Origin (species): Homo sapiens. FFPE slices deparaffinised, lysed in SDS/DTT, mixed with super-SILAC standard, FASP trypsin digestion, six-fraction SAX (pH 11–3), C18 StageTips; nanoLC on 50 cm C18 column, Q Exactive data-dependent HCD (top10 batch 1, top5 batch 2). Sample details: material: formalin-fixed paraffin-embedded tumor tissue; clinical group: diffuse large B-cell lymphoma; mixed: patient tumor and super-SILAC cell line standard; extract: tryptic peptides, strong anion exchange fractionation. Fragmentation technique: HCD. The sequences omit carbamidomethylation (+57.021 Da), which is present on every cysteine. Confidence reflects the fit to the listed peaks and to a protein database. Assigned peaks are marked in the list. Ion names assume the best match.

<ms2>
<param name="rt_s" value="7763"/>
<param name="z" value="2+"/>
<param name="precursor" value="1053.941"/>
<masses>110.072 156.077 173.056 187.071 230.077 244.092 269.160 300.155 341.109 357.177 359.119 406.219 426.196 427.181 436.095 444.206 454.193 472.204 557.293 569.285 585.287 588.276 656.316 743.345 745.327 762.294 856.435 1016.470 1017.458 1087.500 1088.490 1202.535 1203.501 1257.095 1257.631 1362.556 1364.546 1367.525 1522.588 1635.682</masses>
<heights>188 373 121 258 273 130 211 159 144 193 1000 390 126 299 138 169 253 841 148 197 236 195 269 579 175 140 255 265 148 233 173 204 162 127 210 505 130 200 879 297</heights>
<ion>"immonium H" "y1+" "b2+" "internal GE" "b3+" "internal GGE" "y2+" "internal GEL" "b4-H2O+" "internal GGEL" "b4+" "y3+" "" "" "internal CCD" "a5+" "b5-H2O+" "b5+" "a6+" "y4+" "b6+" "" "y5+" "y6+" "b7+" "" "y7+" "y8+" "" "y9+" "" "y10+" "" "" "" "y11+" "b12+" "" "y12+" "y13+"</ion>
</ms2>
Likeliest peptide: DGGELLCCDACISSYHIH
Confidence: very high
Alternatives: none close
Mods: only the fixed ones; Monoisotopic mass: 2105.8605 Da; Matched intensity: 84%; Bonds covered: 16 of 17; Measured neutral mass: 2105.867 Da